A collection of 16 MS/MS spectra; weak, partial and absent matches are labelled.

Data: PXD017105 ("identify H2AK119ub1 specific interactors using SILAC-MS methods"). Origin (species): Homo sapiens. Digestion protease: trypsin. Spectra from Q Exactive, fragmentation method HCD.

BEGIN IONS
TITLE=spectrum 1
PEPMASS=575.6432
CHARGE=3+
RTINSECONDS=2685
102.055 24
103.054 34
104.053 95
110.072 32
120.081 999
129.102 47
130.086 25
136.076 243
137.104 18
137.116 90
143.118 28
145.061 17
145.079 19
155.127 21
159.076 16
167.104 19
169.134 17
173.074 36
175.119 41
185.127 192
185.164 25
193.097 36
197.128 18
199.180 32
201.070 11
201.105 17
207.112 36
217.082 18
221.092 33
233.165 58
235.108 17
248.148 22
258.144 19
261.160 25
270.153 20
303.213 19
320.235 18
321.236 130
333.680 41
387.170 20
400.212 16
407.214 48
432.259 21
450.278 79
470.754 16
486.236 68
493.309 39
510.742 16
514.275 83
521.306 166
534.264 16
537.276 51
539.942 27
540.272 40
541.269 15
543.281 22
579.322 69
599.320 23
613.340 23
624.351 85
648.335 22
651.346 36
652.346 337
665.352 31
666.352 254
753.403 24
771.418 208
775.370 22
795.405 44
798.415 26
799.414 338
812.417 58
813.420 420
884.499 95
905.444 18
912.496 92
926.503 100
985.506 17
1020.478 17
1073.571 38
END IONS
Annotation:
185.127: y1
321.236: y2
579.322: y4
666.352: y5
333.680: y5²⁺
813.420: y6
407.214: y6²⁺
926.503: y7
1073.571: y8
521.306: b5
261.160: b5²⁺
652.346: b6
799.414: b7
400.212: b7²⁺
912.496: b8
795.405: y6-H2O
432.259: b4-H2O
493.309: a5
624.351: a6
771.418: a7
884.499: a8
159.076: int SA
169.134: int PV-CO
197.128: int PV
207.112: int FS-CO
217.082: int SE
235.108: int FS
258.144: int VSA
486.236: int PVSAM
102.055: immonium E
104.053: immonium M
120.081: immonium F
Suggested sequence: R(+10)PVSAMFIFSEEK(+8)R(+10)
Estimated probability: 99%

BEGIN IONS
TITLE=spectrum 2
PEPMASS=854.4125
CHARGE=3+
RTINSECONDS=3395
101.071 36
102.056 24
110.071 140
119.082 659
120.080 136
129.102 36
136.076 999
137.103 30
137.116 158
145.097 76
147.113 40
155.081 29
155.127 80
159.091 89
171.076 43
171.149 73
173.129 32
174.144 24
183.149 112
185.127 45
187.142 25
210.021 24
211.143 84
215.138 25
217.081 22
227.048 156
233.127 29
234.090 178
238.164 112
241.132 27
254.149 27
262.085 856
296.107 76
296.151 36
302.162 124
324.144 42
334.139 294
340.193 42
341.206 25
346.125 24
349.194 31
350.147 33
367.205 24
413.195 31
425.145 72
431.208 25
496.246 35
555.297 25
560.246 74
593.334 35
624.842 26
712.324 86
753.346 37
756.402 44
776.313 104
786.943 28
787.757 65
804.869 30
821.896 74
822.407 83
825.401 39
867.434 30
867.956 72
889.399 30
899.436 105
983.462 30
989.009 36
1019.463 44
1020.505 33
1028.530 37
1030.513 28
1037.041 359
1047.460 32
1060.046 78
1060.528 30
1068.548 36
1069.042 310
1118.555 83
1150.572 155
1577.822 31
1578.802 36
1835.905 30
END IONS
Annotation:
155.127: y1
302.162: y2
431.208: y3
560.246: y4
776.313: y6
889.399: y7
1047.460: y9
1020.505: y18²⁺
1069.042: y19²⁺
1150.572: y20²⁺
262.085: b2
425.145: b3
137.116: y1-H2O
238.164: y2-CH4SO
367.205: y3-CH4SO
413.195: y3-H2O
496.246: y4-CH4SO
712.324: y6-CH4SO
825.401: y7-CH4SO
1037.041: y19-CH4SO²⁺
1060.046: y19-H2O²⁺
1060.528: y19-NH3²⁺
234.090: a2
183.149: int PL-CO
187.142: int TI-CO
211.143: int PL
215.138: int TI
217.081: int ES
254.149: int SR(+10)
346.125: int TDE
102.056: immonium E
136.076: immonium Y
Suggested sequence: TC(cam)YPLESR(+10)PSLSLGTITDEEM(ox)K(+8)
Estimated probability: 90%

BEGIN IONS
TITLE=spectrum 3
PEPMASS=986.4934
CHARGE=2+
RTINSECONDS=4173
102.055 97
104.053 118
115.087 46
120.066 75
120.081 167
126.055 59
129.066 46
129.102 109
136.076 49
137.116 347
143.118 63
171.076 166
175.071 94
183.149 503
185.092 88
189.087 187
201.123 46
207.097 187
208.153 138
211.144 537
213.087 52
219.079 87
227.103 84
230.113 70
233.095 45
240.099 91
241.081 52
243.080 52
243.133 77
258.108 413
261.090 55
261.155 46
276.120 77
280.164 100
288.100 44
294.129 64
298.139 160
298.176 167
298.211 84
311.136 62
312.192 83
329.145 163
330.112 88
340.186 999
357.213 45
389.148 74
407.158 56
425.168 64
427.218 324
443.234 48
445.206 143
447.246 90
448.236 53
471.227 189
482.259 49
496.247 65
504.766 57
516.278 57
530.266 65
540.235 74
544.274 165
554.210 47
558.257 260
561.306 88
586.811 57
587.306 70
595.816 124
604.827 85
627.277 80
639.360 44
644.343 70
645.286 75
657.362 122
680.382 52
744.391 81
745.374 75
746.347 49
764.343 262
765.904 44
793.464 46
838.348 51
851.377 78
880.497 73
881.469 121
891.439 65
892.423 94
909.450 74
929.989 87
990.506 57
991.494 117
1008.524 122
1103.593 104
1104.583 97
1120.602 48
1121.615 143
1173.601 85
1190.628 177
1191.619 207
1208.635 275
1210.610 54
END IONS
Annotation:
120.066: y1
207.097: y2
294.129: y3
425.168: y4
554.210: y5
764.343: y7
851.377: y8
1210.610: y11
258.108: b2
329.145: b3
909.450: b8
1008.524: b9
504.766: b9²⁺
1121.615: b10
561.306: b10²⁺
1208.635: b11
604.827: b11²⁺
102.055: y1-H2O
189.087: y2-H2O
276.120: y3-H2O
407.158: y4-H2O
746.347: y7-H2O
240.099: b2-H2O
241.081: b2-NH3
311.136: b3-H2O
447.246: b4-H2O
891.439: b8-H2O
892.423: b8-NH3
990.506: b9-H2O
991.494: b9-NH3
496.247: b9-NH3²⁺
1103.593: b10-H2O
1104.583: b10-NH3
1190.628: b11-H2O
1191.619: b11-NH3
595.816: b11-H2O²⁺
644.343: b12-H2O²⁺
765.904: b14-NH3²⁺
230.113: a2
175.071: int SS
183.149: int PL-CO
185.092: int SP
201.123: int LS
208.153: int AK(+8)
211.144: int PL
219.079: int MS
227.103: int PE
233.095: int EM-CO
243.080: int EM-H2O
243.133: int LE
261.090: int EM
280.164: int LSP-H2O
298.139: int PEA
298.176: int LSP
340.186: int PLE
427.218: int SPLE
445.206: int PEAF
471.227: int PLEM
544.274: int PEAFV
558.257: int PLEMS
645.286: int PLEMSS
657.362: int PEAFVL
104.053: immonium M
120.081: immonium F
Suggested sequence: QEAK(+8)PEAFVLSPLEMSST
Estimated probability: 99%

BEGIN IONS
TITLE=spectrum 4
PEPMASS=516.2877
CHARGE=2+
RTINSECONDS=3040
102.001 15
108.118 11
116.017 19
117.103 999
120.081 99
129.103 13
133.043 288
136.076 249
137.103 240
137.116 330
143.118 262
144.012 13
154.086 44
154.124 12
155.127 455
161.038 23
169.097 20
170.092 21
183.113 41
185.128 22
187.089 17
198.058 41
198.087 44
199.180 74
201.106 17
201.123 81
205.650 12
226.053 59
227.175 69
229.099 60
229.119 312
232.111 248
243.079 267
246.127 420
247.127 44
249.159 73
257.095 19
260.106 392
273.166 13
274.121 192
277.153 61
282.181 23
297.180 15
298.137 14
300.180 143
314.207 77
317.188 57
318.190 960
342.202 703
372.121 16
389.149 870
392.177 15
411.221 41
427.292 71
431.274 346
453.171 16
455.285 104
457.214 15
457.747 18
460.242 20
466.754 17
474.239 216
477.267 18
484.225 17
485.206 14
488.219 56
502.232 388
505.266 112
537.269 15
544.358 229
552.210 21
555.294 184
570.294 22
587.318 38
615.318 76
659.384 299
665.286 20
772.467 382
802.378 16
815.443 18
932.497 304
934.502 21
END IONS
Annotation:
155.127: y1
318.190: y2
431.274: y3
544.358: y4
659.384: y5
772.467: y6
932.497: y7
466.754: y7²⁺
260.106: b2
488.219: b4
137.116: y1-H2O
300.180: y2-H2O
457.747: y7-H2O²⁺
232.111: a2
342.202: int LDI
389.149: int C(cam)LD
455.285: int LDII
502.232: int C(cam)LDI
505.266: int DIIY
133.043: immonium C(cam)
136.076: immonium Y
Suggested sequence: VC(cam)LDIIYK(+8)
Estimated probability: 99%

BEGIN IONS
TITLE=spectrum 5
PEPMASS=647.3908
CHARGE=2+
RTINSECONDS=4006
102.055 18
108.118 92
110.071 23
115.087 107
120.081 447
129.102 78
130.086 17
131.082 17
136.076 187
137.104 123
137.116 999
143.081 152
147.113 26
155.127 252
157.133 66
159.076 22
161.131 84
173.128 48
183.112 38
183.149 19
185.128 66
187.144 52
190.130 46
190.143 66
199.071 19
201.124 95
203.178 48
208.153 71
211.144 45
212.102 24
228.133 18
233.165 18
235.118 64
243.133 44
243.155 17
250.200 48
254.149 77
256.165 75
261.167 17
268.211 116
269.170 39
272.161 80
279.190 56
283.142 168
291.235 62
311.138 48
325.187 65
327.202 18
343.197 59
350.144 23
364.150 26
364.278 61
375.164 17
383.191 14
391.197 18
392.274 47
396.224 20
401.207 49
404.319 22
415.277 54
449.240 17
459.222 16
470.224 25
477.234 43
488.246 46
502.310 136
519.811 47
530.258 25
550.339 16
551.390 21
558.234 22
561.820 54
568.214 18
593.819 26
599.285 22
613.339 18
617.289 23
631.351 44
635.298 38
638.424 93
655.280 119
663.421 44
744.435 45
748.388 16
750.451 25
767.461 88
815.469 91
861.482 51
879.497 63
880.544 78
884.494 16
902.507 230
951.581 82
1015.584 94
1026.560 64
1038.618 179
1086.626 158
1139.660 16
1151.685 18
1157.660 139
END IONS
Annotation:
155.127: y1
268.211: y2
415.277: y3
502.310: y4
631.351: y5
744.435: y6
815.469: y7
902.507: y8
1015.584: y9
1086.626: y10
1157.660: y11
208.153: b2
279.190: b3
392.274: b4
550.339: b6
663.421: b7
879.497: b9
1026.560: b10
1139.660: b11
137.116: y1-H2O
250.200: y2-H2O
613.339: y5-H2O
884.494: y8-H2O
190.143: b2-H2O
861.482: b9-H2O
561.820: b11-NH3²⁺
364.278: a4
254.149: int ALS-H2O
256.165: int AAL
272.161: int ALS
343.197: int AALS
364.150: int ESF
477.234: int LESF
102.055: immonium E
120.081: immonium F
Suggested sequence: K(+8)AALSALESFLK(+8)
Estimated probability: 99%

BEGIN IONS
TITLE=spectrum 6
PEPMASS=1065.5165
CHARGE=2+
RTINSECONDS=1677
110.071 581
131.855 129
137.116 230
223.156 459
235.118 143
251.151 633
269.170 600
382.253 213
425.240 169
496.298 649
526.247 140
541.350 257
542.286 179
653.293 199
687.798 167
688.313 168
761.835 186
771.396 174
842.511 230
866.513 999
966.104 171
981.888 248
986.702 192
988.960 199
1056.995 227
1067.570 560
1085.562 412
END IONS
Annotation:
269.170: y2
382.253: y3
496.298: y4
1085.562: y9
251.151: b2
542.286: b5
771.396: b8
653.293: b12²⁺
137.116: y1-H2O
1067.570: y9-H2O
687.798: b13-H2O²⁺
223.156: a2
1056.995: precursor-NH3²⁺
235.118: int PH
110.071: immonium H
Suggested sequence: HLGPHSAANC(cam)PYSEINLNK(+8)
Estimated probability: 90%

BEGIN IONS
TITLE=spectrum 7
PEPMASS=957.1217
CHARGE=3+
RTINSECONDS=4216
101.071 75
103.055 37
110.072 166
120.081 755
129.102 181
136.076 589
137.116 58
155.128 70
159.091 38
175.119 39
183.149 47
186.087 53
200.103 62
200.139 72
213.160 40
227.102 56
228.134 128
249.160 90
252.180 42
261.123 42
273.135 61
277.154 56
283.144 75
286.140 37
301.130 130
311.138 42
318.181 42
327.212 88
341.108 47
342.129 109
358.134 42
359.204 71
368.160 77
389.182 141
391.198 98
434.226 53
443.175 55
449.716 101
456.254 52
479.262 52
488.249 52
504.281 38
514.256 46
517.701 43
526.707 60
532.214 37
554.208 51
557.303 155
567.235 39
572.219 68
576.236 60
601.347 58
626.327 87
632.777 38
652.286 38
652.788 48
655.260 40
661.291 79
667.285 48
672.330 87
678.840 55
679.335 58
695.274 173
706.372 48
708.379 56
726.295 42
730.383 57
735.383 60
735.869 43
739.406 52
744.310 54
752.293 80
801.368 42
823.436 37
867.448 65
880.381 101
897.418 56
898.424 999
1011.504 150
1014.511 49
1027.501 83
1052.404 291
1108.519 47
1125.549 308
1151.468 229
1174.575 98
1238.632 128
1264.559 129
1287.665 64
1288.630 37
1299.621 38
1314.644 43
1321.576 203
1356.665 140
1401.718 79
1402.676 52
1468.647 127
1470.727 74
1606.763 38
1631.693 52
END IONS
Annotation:
155.128: y1
327.212: y3
456.254: y4
557.303: y5
672.330: y6
801.368: y7
898.424: y8
449.716: y8²⁺
1011.504: y9
1125.549: y10
1238.632: y11
301.130: b2
532.214: b5
695.274: b6
752.293: b7
1052.404: b10
526.707: b10²⁺
1151.468: b11
576.236: b11²⁺
1264.559: b12
632.777: b12²⁺
1321.576: b13
661.291: b13²⁺
1468.647: b14
1631.693: b15
137.116: y1-H2O
1108.519: y10-NH3
517.701: b10-H2O²⁺
567.235: b11-H2O²⁺
652.286: b13-H2O²⁺
652.788: b13-NH3²⁺
273.135: a2
667.285: a6
186.087: int GQ
200.139: int IN-CO
213.160: int VL
227.102: int PE
228.134: int IN
249.160: int YI-CO
277.154: int YI
283.144: int FY-CO
311.138: int FY
318.181: int LGF
342.129: int PED
358.134: int GQGD
368.160: int GFY
391.198: int YIN
443.175: int PEDT
504.281: int YINL
572.219: int PEDTE
101.071: immonium Q
110.072: immonium H
120.081: immonium F
136.076: immonium Y
Suggested sequence: HYSSGYGQGDVLGFYINLPEDTETAK(+8)
Estimated probability: 99%

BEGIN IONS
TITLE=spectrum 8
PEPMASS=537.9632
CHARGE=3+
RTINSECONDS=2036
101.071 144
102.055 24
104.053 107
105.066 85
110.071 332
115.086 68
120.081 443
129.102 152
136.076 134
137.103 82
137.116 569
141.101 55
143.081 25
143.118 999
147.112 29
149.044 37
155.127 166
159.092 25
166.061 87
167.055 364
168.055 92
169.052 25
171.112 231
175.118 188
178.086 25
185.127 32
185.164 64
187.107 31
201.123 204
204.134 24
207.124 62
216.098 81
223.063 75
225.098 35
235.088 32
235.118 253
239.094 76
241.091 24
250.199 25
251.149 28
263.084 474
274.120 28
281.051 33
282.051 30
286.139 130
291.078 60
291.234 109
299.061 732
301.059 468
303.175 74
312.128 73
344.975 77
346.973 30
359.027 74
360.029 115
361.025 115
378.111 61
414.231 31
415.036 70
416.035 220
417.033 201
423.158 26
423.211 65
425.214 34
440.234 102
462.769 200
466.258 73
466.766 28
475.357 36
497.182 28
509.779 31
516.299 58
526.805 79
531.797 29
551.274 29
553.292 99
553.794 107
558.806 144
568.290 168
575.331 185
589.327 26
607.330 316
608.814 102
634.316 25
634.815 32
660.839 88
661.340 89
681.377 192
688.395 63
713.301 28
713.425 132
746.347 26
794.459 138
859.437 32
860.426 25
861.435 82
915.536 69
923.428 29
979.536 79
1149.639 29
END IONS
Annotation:
155.127: y1
291.234: y2
475.357: y4
979.536: y8
558.806: y9²⁺
607.330: y10²⁺
171.112: b2
286.139: b3
137.116: y1-H2O
526.805: y9-CH4SO²⁺
575.331: y10-CH4SO²⁺
143.118: a2
497.182: int PHM(ox)D
102.055: immonium E
104.053: immonium M
110.071: immonium H
Suggested sequence: AVDIPHM(ox)DIEALK(+8)K(+8)
Estimated probability: 80%

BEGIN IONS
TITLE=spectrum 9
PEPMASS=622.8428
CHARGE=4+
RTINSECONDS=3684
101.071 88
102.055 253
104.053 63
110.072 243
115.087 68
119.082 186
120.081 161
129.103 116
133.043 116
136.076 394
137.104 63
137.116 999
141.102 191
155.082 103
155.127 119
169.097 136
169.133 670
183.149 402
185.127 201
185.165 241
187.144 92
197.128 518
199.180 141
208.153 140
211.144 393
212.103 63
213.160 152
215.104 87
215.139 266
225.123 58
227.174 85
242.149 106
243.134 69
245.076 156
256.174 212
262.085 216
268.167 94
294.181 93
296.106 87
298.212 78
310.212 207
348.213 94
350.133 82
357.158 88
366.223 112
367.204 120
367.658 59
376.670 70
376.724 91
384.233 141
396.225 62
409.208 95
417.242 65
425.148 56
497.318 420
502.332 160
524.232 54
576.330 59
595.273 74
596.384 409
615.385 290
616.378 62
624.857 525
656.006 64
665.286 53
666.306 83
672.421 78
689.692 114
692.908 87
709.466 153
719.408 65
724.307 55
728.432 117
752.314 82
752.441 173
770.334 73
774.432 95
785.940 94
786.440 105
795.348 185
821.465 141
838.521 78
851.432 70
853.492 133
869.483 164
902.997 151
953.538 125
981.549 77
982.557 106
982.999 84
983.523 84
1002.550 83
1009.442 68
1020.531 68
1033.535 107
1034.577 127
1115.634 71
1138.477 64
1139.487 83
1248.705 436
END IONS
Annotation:
185.127: y1
298.212: y2
615.385: y5
752.441: y6
376.724: y6²⁺
853.492: y7
981.549: y8
576.330: y10²⁺
1248.705: y11
624.857: y11²⁺
692.908: y12²⁺
728.432: y13²⁺
785.940: y14²⁺
821.465: y15²⁺
902.997: y16²⁺
982.999: y17²⁺
1033.535: y18²⁺
211.144: b2
310.212: b3
183.149: a2
268.167: int PGL
350.133: int YAD
396.225: int PGLQ
425.148: int TC(cam)Y
101.071: immonium Q
110.072: immonium H
120.081: immonium F
133.043: immonium C(cam)
136.076: immonium Y
786.440: y14²⁺ iso1
Suggested sequence: LPVITC(cam)YADAK(+8)PGLQTHGFIIR(+10)
Estimated probability: 99%

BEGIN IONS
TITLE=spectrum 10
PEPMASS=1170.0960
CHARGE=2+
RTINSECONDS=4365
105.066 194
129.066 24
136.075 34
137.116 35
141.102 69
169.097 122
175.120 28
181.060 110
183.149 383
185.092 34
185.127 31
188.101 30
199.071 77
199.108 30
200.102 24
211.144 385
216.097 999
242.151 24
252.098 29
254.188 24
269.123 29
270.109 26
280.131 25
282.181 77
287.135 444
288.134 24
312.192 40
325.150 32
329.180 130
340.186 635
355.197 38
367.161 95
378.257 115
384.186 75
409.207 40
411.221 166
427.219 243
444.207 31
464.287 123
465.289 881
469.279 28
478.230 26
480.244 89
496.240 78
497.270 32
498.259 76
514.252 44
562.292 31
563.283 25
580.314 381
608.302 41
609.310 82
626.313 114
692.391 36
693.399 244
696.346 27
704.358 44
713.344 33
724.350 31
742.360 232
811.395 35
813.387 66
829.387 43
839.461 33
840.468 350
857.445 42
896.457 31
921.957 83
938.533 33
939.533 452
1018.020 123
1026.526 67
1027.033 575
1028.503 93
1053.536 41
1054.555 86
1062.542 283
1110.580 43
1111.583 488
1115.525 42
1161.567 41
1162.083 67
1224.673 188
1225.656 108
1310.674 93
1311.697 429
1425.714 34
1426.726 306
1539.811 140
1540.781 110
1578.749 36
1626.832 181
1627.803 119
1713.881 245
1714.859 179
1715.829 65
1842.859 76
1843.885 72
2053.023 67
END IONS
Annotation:
378.257: y3
465.289: y4
580.314: y5
693.399: y6
840.468: y7
939.533: y8
1054.555: y9
1111.583: y10
1224.673: y11
1311.697: y12
1426.726: y13
1539.811: y14
1626.832: y15
1713.881: y16
857.445: y16²⁺
921.957: y17²⁺
1027.033: y19²⁺
1062.542: y20²⁺
216.097: b2
287.135: b3
384.186: b4
497.270: b5
626.313: b6
713.344: b7
1115.525: b11
137.116: y1-H2O
563.283: y5-NH3
1018.020: y19-H2O²⁺
1053.536: y20-H2O²⁺
199.071: b2-NH3
269.123: b3-H2O
270.109: b3-NH3
367.161: b4-NH3
480.244: b5-NH3
608.302: b6-H2O
188.101: a2
469.279: a5
1161.567: precursor-NH3²⁺
141.102: int AP-CO
169.097: int AP
183.149: int PL-CO
200.102: int QA
211.144: int PL
282.181: int APL
340.186: int PLE
411.221: int APLE
427.219: int PLES
514.252: int PLESS
Suggested sequence: SQAPLESSLDSLGDVFLDSGR(+10)K(+8)
Estimated probability: 99%

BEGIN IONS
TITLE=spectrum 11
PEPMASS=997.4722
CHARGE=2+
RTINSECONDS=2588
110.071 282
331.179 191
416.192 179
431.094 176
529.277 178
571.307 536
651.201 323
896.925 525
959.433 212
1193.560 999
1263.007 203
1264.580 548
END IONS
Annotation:
571.307: y5
959.433: y8
1193.560: y10
1264.580: y11
896.925: y17²⁺
110.071: immonium H
Suggested sequence: SNPGGFGIAPHC(cam)LDEGTVR(+10)
Estimated probability: 90%

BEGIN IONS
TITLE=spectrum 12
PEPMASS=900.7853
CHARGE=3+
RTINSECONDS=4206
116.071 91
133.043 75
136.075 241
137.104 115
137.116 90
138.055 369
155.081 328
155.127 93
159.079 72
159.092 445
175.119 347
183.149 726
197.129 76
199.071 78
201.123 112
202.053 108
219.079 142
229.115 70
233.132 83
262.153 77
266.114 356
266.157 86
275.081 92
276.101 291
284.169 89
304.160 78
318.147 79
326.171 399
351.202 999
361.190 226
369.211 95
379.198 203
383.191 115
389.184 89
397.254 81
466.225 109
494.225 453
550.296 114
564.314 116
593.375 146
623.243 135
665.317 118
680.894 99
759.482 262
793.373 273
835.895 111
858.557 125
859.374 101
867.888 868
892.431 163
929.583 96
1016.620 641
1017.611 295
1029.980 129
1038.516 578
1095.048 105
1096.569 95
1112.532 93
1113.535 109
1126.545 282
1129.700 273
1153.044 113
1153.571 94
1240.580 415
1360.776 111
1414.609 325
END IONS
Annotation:
155.127: y1
284.169: y2
397.254: y3
593.375: y5
759.482: y6
858.557: y7
929.583: y8
1016.620: y9
1129.700: y10
1038.516: y18²⁺
1095.048: y19²⁺
137.116: y1-H2O
266.157: y2-H2O
266.114: b3-H2O
379.198: b4-H2O
494.225: b5-H2O
159.079: a2
326.171: int PID
383.191: int GPID
133.043: immonium C(cam)
159.092: immonium W
Suggested sequence: EGPIDLGAC(cam)NQDDWISAVR(+10)PVIEK(+8)
Estimated probability: 90%

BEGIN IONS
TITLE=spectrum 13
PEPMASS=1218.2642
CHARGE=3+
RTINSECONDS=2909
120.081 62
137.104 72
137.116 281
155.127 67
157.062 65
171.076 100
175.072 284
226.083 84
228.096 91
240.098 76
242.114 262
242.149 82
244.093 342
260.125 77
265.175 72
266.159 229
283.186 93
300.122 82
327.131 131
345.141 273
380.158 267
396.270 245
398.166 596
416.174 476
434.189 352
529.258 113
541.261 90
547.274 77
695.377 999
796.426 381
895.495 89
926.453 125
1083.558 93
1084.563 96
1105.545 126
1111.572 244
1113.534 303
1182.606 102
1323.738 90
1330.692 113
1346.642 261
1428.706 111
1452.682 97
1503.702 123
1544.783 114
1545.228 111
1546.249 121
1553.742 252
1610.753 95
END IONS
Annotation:
155.127: y1
283.186: y2
396.270: y3
695.377: y6
796.426: y7
895.495: y8
1111.572: y10
1182.606: y11
926.453: y17²⁺
1553.742: y28²⁺
175.072: b2
434.189: b5
547.274: b6
137.116: y1-H2O
265.175: y2-H2O
266.159: y2-NH3
1545.228: y28-NH3²⁺
157.062: b2-H2O
244.093: b3-H2O
345.141: b4-H2O
416.174: b5-H2O
529.258: b6-H2O
242.114: int STA-H2O
242.149: int LQ
260.125: int STA
541.261: int PSDLQ
120.081: immonium F
Suggested sequence: SSSTALTTNVTEQTEK(+8)DGDK(+8)DVFASEVTPSDLQK(+8)
Estimated probability: 90%

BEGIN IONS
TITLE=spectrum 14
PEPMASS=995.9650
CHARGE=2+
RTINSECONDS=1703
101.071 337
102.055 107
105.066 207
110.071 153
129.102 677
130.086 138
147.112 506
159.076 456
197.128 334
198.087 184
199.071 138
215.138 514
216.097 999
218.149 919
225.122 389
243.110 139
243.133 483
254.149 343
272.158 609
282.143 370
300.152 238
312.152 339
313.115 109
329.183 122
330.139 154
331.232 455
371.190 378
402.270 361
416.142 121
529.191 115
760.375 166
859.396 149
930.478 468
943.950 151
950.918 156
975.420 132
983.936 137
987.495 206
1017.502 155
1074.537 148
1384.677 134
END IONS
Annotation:
147.112: y1
218.149: y2
331.232: y3
402.270: y4
760.375: y7
930.478: y9
1017.502: y10
243.133: b2
129.102: y1-H2O
130.086: y1-NH3
225.122: b2-H2O
312.152: b3-H2O
102.055: a1
215.138: a2
198.087: int SQ-H2O
216.097: int SQ
329.183: int LSQ
330.139: int SQN
101.071: immonium Q
Suggested sequence: ELSQNTD(cam)ESGLNDEAIAK
Estimated probability: 15%
Alternative assignments: ELSQNTDE(cam)SGLNDEAIAK, 15%
Positional isomers that this scan does not fully resolve.

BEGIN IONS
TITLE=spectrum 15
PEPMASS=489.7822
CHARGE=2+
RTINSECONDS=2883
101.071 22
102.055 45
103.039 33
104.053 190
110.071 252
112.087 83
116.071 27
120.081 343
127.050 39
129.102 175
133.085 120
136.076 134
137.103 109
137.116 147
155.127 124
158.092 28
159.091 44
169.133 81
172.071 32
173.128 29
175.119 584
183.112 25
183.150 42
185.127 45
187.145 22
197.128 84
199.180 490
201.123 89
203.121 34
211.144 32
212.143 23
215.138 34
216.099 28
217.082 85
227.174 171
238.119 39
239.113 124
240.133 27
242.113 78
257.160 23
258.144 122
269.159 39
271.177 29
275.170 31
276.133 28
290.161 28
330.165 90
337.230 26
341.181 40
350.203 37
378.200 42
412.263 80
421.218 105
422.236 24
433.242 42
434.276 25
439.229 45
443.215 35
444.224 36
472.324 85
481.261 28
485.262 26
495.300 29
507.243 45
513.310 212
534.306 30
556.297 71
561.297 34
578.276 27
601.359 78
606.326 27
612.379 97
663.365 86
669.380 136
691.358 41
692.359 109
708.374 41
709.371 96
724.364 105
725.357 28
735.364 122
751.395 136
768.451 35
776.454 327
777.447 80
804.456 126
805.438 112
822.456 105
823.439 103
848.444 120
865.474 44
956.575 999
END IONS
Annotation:
175.119: y1
472.324: y4
601.359: y5
865.474: y7
433.242: y7²⁺
227.174: b2
378.200: b3
507.243: b4
578.276: b5
691.358: b6
804.456: b7
158.092: y1-NH3
271.177: y2-NH3
735.364: y6-NH3
848.444: y7-NH3
199.180: a2
350.203: a3
663.365: a6
776.454: a7
481.261: precursor-NH3²⁺
102.055: immonium E
112.087: immonium R-NH3
Suggested sequence: LLEEALLR plus a sodium ion in place of a proton (+21.982 Da), site not determined
Estimated probability: 90%

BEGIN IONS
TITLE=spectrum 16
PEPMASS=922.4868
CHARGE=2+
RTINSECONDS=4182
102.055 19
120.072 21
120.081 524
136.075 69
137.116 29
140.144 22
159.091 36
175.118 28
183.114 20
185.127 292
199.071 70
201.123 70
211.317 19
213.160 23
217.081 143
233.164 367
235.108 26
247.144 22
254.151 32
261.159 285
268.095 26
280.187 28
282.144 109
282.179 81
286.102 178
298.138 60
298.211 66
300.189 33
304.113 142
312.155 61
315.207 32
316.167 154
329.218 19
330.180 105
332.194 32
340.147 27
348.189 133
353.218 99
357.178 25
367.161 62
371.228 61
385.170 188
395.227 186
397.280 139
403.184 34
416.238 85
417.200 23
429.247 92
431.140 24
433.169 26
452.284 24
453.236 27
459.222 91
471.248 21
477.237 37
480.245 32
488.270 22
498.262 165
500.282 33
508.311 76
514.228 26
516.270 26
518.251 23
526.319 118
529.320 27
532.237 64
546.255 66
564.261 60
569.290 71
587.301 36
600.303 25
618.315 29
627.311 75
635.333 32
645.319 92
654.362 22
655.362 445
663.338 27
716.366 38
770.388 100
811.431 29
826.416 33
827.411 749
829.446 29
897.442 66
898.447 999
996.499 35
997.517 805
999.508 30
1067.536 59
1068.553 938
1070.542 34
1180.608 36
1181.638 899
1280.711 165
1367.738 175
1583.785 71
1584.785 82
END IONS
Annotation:
185.127: y1
298.211: y2
397.280: y3
526.319: y4
655.362: y5
770.388: y6
827.411: y7
898.447: y8
997.517: y9
1068.553: y10
1181.638: y11
1280.711: y12
1367.738: y13
261.159: b2
348.189: b3
477.237: b4
564.261: b5
663.338: b6
508.311: y4-H2O
330.180: b3-H2O
459.222: b4-H2O
546.255: b5-H2O
645.319: b6-H2O
829.446: b8-H2O
233.164: a2
183.114: int LS-H2O
199.071: int SE-H2O
201.123: int LS
213.160: int VL
217.081: int SE
282.179: int SVL-H2O
286.102: int SES-H2O
300.189: int SVL
304.113: int SES
371.228: int SVLA
403.184: int SESV
417.200: int LSES
431.140: int GDEE
102.055: immonium E
120.081: immonium F
Suggested sequence: FLSESVLAVAGDEEVIR(+10)
Estimated probability: 99%